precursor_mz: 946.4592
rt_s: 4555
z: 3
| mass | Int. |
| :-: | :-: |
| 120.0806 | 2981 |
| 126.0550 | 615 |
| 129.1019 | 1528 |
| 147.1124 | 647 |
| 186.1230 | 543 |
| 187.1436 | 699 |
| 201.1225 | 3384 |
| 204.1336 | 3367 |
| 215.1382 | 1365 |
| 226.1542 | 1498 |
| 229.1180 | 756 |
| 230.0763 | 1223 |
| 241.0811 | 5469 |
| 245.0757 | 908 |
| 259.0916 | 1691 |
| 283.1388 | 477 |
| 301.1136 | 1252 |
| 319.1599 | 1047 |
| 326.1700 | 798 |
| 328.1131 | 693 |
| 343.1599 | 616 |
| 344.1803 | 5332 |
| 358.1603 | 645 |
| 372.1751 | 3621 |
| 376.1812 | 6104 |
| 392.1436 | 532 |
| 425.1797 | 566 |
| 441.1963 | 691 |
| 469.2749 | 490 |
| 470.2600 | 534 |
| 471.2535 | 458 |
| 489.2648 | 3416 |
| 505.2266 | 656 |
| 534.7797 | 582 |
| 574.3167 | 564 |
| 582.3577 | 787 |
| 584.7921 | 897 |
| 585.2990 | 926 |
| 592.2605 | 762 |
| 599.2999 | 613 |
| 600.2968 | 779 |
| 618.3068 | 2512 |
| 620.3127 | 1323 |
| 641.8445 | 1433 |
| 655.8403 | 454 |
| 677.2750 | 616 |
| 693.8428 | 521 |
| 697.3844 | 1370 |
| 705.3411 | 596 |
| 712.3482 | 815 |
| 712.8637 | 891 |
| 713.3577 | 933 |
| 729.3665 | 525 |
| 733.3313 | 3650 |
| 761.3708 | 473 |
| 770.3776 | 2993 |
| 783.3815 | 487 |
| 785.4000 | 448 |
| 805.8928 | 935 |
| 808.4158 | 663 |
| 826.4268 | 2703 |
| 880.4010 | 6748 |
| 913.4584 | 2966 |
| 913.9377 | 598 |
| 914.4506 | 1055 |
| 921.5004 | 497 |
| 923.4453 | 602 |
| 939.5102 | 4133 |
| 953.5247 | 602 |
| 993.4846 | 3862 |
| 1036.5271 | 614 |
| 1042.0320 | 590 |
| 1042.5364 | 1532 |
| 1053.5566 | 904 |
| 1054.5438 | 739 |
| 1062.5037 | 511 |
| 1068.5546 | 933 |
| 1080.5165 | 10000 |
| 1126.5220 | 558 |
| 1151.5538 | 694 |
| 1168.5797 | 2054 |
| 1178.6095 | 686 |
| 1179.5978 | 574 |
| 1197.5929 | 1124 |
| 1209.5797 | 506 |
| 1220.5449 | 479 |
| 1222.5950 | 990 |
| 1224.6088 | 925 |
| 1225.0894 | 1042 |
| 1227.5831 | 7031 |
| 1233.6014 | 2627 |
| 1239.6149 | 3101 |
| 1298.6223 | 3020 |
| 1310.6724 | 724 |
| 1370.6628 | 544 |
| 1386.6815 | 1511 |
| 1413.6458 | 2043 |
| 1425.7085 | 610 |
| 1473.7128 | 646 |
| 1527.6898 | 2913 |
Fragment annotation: 147.1124 (y1+); 204.1336 (y2+); 319.1599 (y3+); 376.1812 (y4+); 489.2648 (y5+); 618.3068 (y6+); 733.3313 (y7+); 880.4010 (y8+); 993.4846 (y9+); 1080.5165 (y10+); 1227.5831 (y11+); 1298.6223 (y12+); 1413.6458 (y13+); 1527.6898 (y14+); 1233.6014 (y22++); 259.0916 (b2+); 372.1751 (b3+); 712.3482 (b6+); 953.5247 (b8+); 1068.5546 (b9+); 534.7797 (b9++); 1197.5929 (b10+); 599.2999 (b10++); 1310.6724 (b11+); 655.8403 (b11++); 712.8637 (b12++); 770.3776 (b13++); 805.8928 (b14++); 129.1019 (y1-H2O+); 186.1230 (y2-H2O+); 471.2535 (y5-H2O+); 600.2968 (y6-H2O+); 1062.5037 (y10-H2O+); 1209.5797 (y11-H2O+); 1225.0894 (y22-NH3++); 241.0811 (b2-H2O+); 761.3708 (b13-H2O++); 913.9377 (b16-H2O++); 1222.5950 (b21-H2O++); 344.1803 (a3+); 201.1225 (int SL); 226.1542 (int PK); 229.1180 (int DI); 230.0763 (int ND); 245.0757 (int DE); 301.1136 (int NDA); 326.1700 (int DIP); 343.1599 (int IND); 358.1603 (int LDE); 392.1436 (int FDE); 469.2749 (int PKDK); 505.2266 (int LFDE); 582.3577 (int PKDKL); 697.3844 (int PKDKLD); 120.0806 (imm F)
Likeliest peptide: [Acetyl]-TDIPKDKLDEINDAFSLFDEIGDGK
Confidence: 99%
Mods: acetylation on the N-terminus | Elemental formula: C125H193N29O46 | Intensity explained: 71% | Bond coverage: 20 of 24 | From protein: Myosin-2 essential light chain-like (LOC116306524, A0A6P8J4P7) | Neutral mass: 2836.356 Da

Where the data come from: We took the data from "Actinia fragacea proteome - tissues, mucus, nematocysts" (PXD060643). Material from Actinia fragacea was analysed. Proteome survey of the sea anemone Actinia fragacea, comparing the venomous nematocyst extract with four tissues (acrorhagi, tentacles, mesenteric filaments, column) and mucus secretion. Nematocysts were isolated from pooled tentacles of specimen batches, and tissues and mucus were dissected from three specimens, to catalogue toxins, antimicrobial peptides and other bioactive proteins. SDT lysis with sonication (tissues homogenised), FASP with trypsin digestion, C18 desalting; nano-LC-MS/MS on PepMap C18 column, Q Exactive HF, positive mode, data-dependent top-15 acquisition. Recorded for this sample: material: nematocysts; extract: SDT buffer protein extract, trypsin digest. Peptides were generated by digestion with trypsin. The instrument in this experiment was Q Exactive HF.